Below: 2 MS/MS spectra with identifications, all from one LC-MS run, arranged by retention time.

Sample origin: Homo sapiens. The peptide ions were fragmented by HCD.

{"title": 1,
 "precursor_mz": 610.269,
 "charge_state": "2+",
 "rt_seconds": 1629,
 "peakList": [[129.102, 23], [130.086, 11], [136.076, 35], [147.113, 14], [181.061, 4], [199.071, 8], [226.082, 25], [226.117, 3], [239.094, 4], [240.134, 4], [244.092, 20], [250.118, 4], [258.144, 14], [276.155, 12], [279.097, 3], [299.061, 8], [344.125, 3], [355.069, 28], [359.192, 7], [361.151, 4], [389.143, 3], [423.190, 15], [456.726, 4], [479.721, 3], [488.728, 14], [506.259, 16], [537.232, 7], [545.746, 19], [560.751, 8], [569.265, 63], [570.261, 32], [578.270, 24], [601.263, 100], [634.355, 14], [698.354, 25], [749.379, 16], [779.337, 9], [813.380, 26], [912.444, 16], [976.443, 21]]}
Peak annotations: 129.102 is y1-H2O, 130.086 is y1-NH3, 136.076 is imm. Y, 147.113 is y1, 226.082 is b2-H2O, 244.092 is b2, 258.144 is y2-H2O, 276.155 is y2, 279.097 is internal YD, 359.192 is y3-CH4SO, 389.143 is b3-H2O, 423.190 is y3, 456.726 is y7-CH4SO++, 479.721 is y7-H2O++, 488.728 is y7++, 506.259 is y4-CH4SO, 537.232 is y8-NH3++, 545.746 is y8++, 570.261 is y4, 578.270 is parent-CH4SO++, 601.263 is parent-H2O++, 634.355 is y5-CH4SO, 698.354 is y5, 749.379 is y6-CH4SO, 779.337 is b6-H2O, 813.380 is y6, 912.444 is y7-CH4SO, 976.443 is y7
ID: ENYDKFM(ox)EK
Probability: 0.99
PTMs: oxidation on M7
Explained intensity: 79%
Neutral mass: 1218.523 Da

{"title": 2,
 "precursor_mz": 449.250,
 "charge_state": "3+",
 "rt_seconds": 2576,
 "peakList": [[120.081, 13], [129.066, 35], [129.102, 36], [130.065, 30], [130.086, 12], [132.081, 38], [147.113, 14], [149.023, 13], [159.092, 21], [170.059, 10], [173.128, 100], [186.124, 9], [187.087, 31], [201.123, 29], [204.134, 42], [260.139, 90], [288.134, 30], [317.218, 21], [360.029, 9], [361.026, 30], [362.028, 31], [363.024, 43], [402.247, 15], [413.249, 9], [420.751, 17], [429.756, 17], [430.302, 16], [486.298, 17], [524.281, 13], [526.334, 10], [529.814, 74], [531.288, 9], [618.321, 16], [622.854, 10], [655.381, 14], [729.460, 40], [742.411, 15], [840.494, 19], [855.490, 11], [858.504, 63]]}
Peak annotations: 129.102 is y1-H2O, 130.086 is y1-NH3, 147.113 is y1, 159.092 is imm. W, 173.128 is internal SL-CO, 186.124 is y2-H2O, 201.123 is internal SL, 204.134 is y2, 260.139 is a2, 288.134 is b2, 317.218 is y3, 413.249 is internal GNKL, 420.751 is y8-H2O++, 429.756 is y8++, 430.302 is y4, 486.298 is y9++, 529.814 is y10++, 622.854 is y11++, 729.460 is y7, 840.494 is y8-H2O, 858.504 is y8
ID: TWSLEGNKLIGK
Probability: 0.90
PTMs: none
Explained intensity: 64%
Neutral mass: 1344.728 Da